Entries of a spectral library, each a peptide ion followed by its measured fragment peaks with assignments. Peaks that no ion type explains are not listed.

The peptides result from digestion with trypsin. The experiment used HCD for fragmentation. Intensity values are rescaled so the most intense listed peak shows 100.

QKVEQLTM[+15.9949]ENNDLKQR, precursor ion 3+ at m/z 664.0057
[175.12, 24] [y1]
[239.15, 36] [b2-H2O]
[240.13, 38] [b2-NH3]
[272.68, 12] [y4^2+]
[303.18, 24] [y2]
[321.19, 10] [y5-H2O^2+]
[339.20, 18] [b3-NH3]
[356.23, 10] [b3]
[357.18, 9] [internal-VEQ]
[431.27, 18] [y3]
[444.24, 13] [y7^2+]
[468.25, 9] [b4-NH3]
[544.35, 22] [y4]
[550.27, 9] [y9-CH4SO^2+]
[582.27, 9] [y9^2+]
[596.31, 8] [b5-NH3]
[600.80, 15] [y10-CH4SO^2+]
[632.80, 20] [y10^2+]
[658.00, 49] [p-H2O^3+]
[658.33, 100] [p-NH3^3+]
[659.39, 14] [y5]
[689.34, 20] [y11^2+]
[714.82, 8] [b12-H2O^2+]
[744.86, 13] [y12-NH3^2+]
[753.38, 11] [y12^2+]
[773.43, 19] [y6]
[785.90, 14] [y13-CH4SO^2+]
[808.89, 9] [y13-H2O^2+]
[809.38, 10] [y13-NH3^2+]
[817.89, 20] [y13^2+]
[835.43, 18] [y14-CH4SO^2+]
[867.43, 27] [y14^2+]
[887.47, 20] [y7]
[1016.51, 22] [y8]
[1163.54, 8] [y9]
[1200.59, 9] [y10-CH4SO]
[1264.58, 9] [y10]
Probability correct: 99%

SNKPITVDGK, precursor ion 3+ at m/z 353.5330
[129.10, 100] [y1-H2O]
[130.09, 13] [y1-NH3]
[147.11, 25] [y1]
[173.13, 14] [internal-TV-CO]
[183.15, 14] [internal-PI-CO]
[186.12, 17] [y2-H2O]
[187.11, 5] [y2-NH3]
[201.12, 11] [internal-TV]
[202.08, 11] [b2]
[204.13, 91] [y2]
[211.14, 5] [internal-PI]
[215.14, 4] [internal-IT]
[301.15, 12] [y3-H2O]
[313.15, 4] [b3-NH3]
[319.16, 62] [y3]
[409.22, 3] [b4-H2O]
[418.23, 29] [y4]
[427.23, 17] [b4]
[440.28, 4] [internal-KPIT]
[519.28, 43] [y5]
[540.31, 9] [b5]
[623.35, 5] [b6-H2O]
[641.36, 5] [b6]
[711.41, 4] [y7-H2O]
[729.41, 28] [y7]
Probability correct: 99%